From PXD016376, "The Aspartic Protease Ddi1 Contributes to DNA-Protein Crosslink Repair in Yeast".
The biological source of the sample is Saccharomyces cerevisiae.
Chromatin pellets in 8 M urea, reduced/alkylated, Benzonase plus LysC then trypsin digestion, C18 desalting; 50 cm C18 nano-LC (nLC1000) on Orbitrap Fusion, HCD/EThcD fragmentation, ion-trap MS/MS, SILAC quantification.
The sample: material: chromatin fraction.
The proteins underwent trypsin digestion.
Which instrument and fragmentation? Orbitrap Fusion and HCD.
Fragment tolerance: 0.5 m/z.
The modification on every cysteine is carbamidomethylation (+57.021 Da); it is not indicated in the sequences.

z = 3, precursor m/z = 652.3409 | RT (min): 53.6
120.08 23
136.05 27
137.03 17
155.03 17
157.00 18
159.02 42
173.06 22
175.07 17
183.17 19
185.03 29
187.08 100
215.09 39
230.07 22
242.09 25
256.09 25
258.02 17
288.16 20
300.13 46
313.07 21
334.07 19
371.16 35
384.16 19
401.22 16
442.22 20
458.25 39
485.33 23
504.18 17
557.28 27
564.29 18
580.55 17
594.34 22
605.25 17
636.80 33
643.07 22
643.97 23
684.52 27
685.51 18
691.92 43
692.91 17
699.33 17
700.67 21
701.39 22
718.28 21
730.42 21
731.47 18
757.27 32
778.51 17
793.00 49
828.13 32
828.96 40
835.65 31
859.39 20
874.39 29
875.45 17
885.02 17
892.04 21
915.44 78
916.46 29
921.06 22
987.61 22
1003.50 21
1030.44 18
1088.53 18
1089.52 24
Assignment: DALAALQIEDPSADELRK
Conf.: 99%
PTMs: none | Chemical formula: C83H139N23O31 | Calculated monoisotopic mass: 1954.0007 Da | Error: +0.1 ppm | Intensity explained: 36% | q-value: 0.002 | Precursor neutral mass: 1954.001 Da | Termini: one end was not made by the enzyme
Peak annotations:
  159.02 a2
  187.08 b2
  300.13 b3
  371.16 b4
  442.22 b5
  458.25 y8(2+)
  580.55 y10(2+)
  636.80 y11(2+)
  757.27 y13(2+)
  778.51 b8-H2O
  793.00 y14(2+)
  828.13 y15(2+)
  885.02 y16(2+)
  915.44 y8
  916.46 y8 isotope
  1030.44 y9